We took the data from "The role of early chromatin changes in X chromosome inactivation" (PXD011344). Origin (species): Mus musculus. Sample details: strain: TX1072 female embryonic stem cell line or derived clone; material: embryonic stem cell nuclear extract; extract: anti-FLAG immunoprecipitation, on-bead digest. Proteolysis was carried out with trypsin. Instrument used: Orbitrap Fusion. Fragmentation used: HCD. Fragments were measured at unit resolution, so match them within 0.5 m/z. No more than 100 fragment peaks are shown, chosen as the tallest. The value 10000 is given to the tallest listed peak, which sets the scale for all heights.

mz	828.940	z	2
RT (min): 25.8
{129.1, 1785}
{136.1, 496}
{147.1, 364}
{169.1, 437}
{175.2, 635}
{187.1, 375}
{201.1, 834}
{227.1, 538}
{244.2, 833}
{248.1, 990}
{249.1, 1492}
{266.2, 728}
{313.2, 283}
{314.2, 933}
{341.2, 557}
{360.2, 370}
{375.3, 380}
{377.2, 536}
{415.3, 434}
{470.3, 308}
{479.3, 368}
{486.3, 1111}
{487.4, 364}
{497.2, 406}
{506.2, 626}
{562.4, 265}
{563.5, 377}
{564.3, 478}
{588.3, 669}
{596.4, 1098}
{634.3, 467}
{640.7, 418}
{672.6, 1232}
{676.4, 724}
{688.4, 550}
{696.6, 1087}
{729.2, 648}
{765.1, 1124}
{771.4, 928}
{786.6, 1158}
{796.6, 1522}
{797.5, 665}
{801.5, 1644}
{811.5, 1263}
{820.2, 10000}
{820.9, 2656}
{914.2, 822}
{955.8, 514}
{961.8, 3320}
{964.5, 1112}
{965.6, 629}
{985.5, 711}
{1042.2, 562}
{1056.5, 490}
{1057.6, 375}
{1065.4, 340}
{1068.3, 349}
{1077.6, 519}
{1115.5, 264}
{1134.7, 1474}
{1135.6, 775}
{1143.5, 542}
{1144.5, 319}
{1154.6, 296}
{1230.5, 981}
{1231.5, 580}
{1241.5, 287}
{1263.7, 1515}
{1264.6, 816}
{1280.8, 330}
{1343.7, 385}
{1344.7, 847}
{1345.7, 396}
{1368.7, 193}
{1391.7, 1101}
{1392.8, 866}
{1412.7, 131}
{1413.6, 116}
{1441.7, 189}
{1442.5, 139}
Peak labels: 175.2 y1 +R; 486.3 y4 +TLP; 688.4 y6 +SD; 801.5 y7 +L; 964.5 y8 +Y; 1077.6 y9 +L; 1134.7 y10 +G; 1263.7 y11 +E; 1391.7 y12 +K; 696.6 y12(2+); 765.1 y13(2+) +H; 266.2 b2 +QH; 1056.5 b9; 248.1 b2-H2O; 249.1 b2-NH3; 377.2 b3-NH3; 506.2 b4-NH3; 562.4 b5-H2O; 676.4 b6-NH3; 1154.6 b10-NH3; 1368.7 b12-NH3; 820.2 prec-H2O(2+); 820.9 prec-NH3(2+); 136.1 immonium Y; 487.4 y4 isotope; 965.6 y8 isotope; 1057.6 b9 isotope; 1135.6 y10 isotope; 1264.6 y11 isotope; 1392.8 y12 isotope
Top hit: QHKEGLYLSDTLPR, near certain, 99%
Elemental formula: C73H117N21O23
Calculated mass: 1655.8631 Da
Matched intensity: 52%
Cleavages seen: 11 of 13
Taxon: Mus musculus
Neutral mass: 1655.865 Da
Residues whose order the peaks leave open: T11-P13